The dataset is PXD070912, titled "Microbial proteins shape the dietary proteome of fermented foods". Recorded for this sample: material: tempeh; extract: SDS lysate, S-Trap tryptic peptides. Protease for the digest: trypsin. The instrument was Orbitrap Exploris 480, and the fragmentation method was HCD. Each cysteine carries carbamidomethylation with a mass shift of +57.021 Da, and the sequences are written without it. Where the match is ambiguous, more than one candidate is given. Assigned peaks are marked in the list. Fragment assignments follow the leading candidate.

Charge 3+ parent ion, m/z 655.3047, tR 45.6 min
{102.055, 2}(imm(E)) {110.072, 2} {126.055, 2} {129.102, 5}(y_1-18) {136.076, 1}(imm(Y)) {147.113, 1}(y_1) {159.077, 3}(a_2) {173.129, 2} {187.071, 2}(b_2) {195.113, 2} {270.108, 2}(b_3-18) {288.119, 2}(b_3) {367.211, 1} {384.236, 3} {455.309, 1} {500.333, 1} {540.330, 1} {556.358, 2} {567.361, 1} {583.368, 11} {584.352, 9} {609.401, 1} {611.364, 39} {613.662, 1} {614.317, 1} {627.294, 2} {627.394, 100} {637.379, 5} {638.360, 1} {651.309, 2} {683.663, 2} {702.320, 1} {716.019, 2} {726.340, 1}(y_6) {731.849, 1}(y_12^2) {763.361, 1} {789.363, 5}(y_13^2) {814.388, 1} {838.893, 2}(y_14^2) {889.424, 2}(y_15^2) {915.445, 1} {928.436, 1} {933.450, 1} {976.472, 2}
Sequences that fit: {"DATVN(+0.98)KMGEYKDYTAEK": "90%"}
Elemental formula: C84H130N20O32S
Calculated mass: 1962.8881 Da
Precursor error: +2.1 ppm
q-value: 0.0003